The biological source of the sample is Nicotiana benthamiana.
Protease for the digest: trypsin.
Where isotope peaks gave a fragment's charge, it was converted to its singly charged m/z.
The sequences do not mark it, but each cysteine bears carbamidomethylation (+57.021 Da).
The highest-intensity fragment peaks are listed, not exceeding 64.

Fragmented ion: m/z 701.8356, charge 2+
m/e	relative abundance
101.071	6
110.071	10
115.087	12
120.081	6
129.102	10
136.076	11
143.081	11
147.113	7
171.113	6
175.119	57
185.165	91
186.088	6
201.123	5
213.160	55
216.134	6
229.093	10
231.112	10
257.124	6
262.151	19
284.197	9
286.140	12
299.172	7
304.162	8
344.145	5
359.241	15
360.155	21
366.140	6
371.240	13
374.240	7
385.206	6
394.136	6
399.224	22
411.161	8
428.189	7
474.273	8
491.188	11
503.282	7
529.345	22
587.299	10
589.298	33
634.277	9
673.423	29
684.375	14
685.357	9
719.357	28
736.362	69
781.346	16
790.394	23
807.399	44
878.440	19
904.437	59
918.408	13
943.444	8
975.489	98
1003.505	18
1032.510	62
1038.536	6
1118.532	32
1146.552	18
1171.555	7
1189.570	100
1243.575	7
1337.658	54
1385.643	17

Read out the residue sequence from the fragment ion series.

Precursor m/z = 701.8356, charge = 2+, neutral mass = 1401.657 Da.

The y-ion series, read from the C-terminus, with a start of 19.018 (water plus a proton):
y1 175.119: +156.101 = R
y2 304.162: +129.043 = E
y 589.298: +285.136 = a gap consistent with E + R, or V + W
y 736.362: +147.064 = F
y 807.399: +71.037 = A
y 878.440: +71.041 = A
y 975.489: +97.049 = P
y 1032.510: +57.021 = G
y 1146.552: +114.042 = N
Delta mass, final y ion to intact peptide (MH+): 256.11 = a mass that would fit Q + Q

The b ladder begins at 1.007 (a proton) and is read from the N-terminus:
b2 143.081: +142.074 = a mass that would fit A + A
b3 257.124: +114.043 = N
b5 428.189: +171.065 = a gap consistent with G + N

Result: (142.074 Da)NNGPAAF(285.136 Da)ER, incomplete where a mass is shown.

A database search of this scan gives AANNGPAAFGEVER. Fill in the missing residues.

AA weighs 142.074, for the gap of 142.074.
GEV weighs 285.132, for the gap of 285.136.
Calculated mass 1401.664 Da; observed 1401.657 Da.

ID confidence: 90%
Peak labels:
115.087,a2
120.081,Imm-F
143.081,b2
175.119,y1
257.124,b3
286.140,internal GEV
304.162,y2
411.161,b5-NH3
428.189,b5
589.298,y5
736.362,y6
807.399,y7
878.440,y8
975.489,y9
1032.510,y10
1146.552,y11
1243.575,y12-NH3